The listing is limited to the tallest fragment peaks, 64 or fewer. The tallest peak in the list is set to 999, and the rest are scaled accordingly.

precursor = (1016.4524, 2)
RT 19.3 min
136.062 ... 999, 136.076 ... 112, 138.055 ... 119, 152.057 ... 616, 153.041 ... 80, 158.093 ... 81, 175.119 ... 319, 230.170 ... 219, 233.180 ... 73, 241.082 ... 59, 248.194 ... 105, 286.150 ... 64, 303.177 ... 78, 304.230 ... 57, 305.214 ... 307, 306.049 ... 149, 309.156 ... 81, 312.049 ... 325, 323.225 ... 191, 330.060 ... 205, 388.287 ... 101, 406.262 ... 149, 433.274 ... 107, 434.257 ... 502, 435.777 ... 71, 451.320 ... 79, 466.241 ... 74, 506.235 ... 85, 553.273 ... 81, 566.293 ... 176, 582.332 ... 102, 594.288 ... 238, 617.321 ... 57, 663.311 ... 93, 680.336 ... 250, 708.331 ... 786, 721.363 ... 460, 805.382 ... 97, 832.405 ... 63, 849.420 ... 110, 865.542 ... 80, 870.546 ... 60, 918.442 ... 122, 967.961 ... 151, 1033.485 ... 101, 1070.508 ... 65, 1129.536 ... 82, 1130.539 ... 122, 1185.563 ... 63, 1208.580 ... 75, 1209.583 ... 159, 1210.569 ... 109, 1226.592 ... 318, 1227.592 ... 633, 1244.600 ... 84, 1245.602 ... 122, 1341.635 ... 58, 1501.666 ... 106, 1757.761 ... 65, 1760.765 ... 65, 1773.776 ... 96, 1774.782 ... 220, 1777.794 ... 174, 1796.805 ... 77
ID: [+304.2071]-EC[+57.0215]NPPNS[+79.9663]QPASYQR
How sure: near certain
Elemental formula: C75[13C]7H128N23[15N]2O31PS | Error: +3.0 ppm | Share of listed intensity explained: 40% | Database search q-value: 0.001 | From protein: Peptidyl-prolyl cis-trans isomerase G (Ppig, A2AR02) | Protein positions: 307-320 | Organism: Mus musculus | Observed mass: 2030.890 Da
Labelled peaks:
136.062 ... 999 = ?, 136.076 ... 112 = immonium Y, 138.055 ... 119 = ?, 152.057 ... 616 = ?, 153.041 ... 80 = ?, 158.093 ... 81 = y1-NH3+, 175.119 ... 319 = y1+, 230.170 ... 219 = ?, 233.180 ... 73 = ?, 241.082 ... 59 = ?, 248.194 ... 105 = ?, 286.150 ... 64 = y2-NH3+, 303.177 ... 78 = y2+, 304.230 ... 57 = ?, 305.214 ... 307 = cleaved tag, 306.049 ... 149 = ?, 309.156 ... 81 = int NPP, 312.049 ... 325 = ?, 323.225 ... 191 = ?, 330.060 ... 205 = ?, 388.287 ... 101 = ?, 406.262 ... 149 = a1+, 433.274 ... 107 = ?, 434.257 ... 502 = b1+, 435.777 ... 71 = ?, 451.320 ... 79 = ?, 466.241 ... 74 = y3+, 506.235 ... 85 = ?, 553.273 ... 81 = y4+, 566.293 ... 176 = a2+, 582.332 ... 102 = ?, 594.288 ... 238 = b2+, 617.321 ... 57 = ?, 663.311 ... 93 = ?, 680.336 ... 250 = a3+, 708.331 ... 786 = b3+, 721.363 ... 460 = y6+, 805.382 ... 97 = b4+, 832.405 ... 63 = ?, 849.420 ... 110 = y7+, 865.542 ... 80 = ?, 870.546 ... 60 = ?, 918.442 ... 122 = y8-H3PO4+, 967.961 ... 151 = ?, 1033.485 ... 101 = ?, 1070.508 ... 65 = ?, 1129.536 ... 82 = y10-H3PO4+, 1130.539 ... 122 = ?, 1185.563 ... 63 = ?, 1208.580 ... 75 = ?, 1209.583 ... 159 = ?, 1210.569 ... 109 = ?, 1226.592 ... 318 = y11-H3PO4+, 1227.592 ... 633 = ?, 1244.600 ... 84 = ?, 1245.602 ... 122 = ?, 1341.635 ... 58 = ?, 1501.666 ... 106 = ?, 1757.761 ... 65 = ?, 1760.765 ... 65 = ?, 1773.776 ... 96 = ?, 1774.782 ... 220 = ?, 1777.794 ... 174 = ?, 1796.805 ... 77 = ?

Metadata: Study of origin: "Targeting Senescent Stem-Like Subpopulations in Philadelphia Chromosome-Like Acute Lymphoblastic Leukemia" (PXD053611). Source organism: Mus musculus. Conditions of this sample: run type: fraction series; material: leukemia cells from xenograft; health: CRLF2-rearranged Ph-like B-cell acute lymphoblastic leukemia; treatment: ruxolitinib in vivo; extract: TiO2 phosphopeptide enrichment; mixed channels: ruxolitinib 0, 3, 7, 28, 56 days in two xenograft models; fraction: 14. The proteins had been digested by trypsin. Measured on Q Exactive HF (HCD).